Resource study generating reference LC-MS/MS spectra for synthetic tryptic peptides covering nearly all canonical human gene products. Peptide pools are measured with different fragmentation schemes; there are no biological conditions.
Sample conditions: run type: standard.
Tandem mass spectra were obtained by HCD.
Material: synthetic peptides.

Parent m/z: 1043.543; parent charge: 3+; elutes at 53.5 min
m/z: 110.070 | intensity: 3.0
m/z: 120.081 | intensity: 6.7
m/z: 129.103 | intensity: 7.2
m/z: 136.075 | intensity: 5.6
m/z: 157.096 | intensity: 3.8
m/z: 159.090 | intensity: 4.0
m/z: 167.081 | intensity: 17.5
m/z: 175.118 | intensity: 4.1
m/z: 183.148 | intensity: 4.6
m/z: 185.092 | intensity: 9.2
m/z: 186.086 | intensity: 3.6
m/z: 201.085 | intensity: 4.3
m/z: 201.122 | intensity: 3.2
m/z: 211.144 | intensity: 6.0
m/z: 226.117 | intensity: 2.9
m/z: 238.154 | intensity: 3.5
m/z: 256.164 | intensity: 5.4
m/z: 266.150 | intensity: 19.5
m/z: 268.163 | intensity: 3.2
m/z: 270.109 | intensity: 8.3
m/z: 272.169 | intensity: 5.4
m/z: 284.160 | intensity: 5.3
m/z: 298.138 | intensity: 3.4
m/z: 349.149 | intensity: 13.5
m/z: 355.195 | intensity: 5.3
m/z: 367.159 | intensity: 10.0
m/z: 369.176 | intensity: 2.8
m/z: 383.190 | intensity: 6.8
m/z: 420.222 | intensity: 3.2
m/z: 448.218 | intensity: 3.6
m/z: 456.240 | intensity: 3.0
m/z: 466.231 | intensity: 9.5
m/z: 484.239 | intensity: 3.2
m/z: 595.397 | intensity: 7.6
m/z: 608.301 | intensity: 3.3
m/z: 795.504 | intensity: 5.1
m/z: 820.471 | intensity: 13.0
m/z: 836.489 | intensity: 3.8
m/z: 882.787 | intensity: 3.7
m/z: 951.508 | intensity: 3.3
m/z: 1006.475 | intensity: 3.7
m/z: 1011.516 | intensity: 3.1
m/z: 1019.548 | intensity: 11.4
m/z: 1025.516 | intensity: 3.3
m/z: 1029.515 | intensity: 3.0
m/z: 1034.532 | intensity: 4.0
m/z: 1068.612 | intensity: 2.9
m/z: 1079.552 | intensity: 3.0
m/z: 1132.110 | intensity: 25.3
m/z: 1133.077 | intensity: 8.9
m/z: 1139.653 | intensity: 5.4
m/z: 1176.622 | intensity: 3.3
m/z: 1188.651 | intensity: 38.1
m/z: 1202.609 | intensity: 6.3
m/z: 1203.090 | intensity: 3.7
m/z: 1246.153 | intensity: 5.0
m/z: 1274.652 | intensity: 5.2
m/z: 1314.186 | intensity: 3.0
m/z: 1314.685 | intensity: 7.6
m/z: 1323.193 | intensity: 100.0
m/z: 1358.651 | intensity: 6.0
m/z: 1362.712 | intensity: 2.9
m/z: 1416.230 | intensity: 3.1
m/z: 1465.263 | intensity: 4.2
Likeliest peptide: EAPSVPGDLPQPWDRSSAVAC[Carbamidomethyl]ISLPLLPR - firm, 99%
PTMs: carbamidomethylation on C21 | Molecular formula: C139H222N38O42S | Monoisotopic mass: 3127.6125 Da | Backbone bonds with an ion: 15 of 28 | Residues the ladder does not order: E1-A2, S4-V5, P10-Q11, P12-D14, R15-V19, C21-I22, S23-L24, P25-L27
Assigned peaks:
175.118: y1
272.169: y2
595.397: y5
795.504: y7
1068.612: y9
1139.653: y10
820.471: y15++
1019.548: y18++
1132.110: y20++
1188.651: y21++
1246.153: y22++
1274.652: y23++
1323.193: y24++
1416.230: y26++
201.085: b2
298.138: b3
484.239: b5
1314.186: y24-H2O++
1314.685: y24-NH3++
367.159: b4-H2O
466.231: b5-H2O
456.240: a5
157.096: internal-PS-CO
167.081: internal-PS-H2O
183.148: internal-LP-CO
185.092: internal-PS
201.122: internal-IS
211.144: internal-LP
226.117: internal-PQ
266.150: internal-PSV-H2O
270.109: internal-PGD
284.160: internal-PSV
355.195: internal-APSV
369.176: internal-VPGD
383.190: internal-PGDL
608.301: internal-PGDLPQ
159.090: imm. W